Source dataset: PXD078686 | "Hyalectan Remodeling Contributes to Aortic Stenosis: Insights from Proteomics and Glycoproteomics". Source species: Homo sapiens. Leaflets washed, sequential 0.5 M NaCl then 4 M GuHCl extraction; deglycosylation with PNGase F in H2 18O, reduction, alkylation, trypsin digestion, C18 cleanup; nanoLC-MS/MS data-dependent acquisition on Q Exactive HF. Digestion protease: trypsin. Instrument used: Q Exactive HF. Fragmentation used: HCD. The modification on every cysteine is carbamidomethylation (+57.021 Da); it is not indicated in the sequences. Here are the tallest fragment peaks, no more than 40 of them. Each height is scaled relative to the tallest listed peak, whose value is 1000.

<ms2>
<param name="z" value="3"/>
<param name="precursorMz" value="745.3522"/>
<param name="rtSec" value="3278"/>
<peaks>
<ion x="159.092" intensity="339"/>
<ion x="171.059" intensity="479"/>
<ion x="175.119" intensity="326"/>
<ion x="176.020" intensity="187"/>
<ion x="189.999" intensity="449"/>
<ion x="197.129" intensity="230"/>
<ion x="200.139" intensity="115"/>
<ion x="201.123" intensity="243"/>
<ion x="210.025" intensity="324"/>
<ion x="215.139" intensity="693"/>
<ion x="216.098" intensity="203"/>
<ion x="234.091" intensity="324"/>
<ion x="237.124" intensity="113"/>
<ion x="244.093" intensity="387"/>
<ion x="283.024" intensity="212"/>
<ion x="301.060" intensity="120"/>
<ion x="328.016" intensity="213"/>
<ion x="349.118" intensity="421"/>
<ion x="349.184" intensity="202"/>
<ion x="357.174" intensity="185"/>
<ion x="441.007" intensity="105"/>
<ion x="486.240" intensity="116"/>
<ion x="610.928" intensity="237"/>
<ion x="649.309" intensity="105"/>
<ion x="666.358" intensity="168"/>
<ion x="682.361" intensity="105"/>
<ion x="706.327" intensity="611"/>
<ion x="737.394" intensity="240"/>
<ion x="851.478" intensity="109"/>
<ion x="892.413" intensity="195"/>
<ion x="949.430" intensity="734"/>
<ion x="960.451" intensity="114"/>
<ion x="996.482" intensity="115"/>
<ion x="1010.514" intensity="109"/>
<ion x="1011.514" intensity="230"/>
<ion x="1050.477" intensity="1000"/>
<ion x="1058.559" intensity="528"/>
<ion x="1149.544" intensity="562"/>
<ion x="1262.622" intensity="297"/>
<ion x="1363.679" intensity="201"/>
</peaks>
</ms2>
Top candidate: ELN(deam)QAGQETLVTGWGYHSSR [35%]; ELNQ(deam)AGQETLVTGWGYHSSR [30%]; ELNQAGQ(deam)ETLVTGWGYHSSR [25%]
The site of the modification is ambiguous.
Observed mass: 2233.035 Da
Fragment annotation, assuming the first:
| m/z | ion |
|---|---|
| 159.092 | imm. W |
| 175.119 | y1 |
| 201.123 | int VT |
| 215.139 | a2 |
| 216.098 | int N(deam)Q-CO |
| 244.093 | int N(deam)Q |
| 349.184 | y3 |
| 486.240 | y4 |
| 649.309 | y5 |
| 706.327 | y6 |
| 892.413 | y7 |
| 949.430 | y8 |
| 996.482 | y18++ |
| 1050.477 | y9 |
| 1149.544 | y10 |
| 1262.622 | y11 |
| 1363.679 | y12 |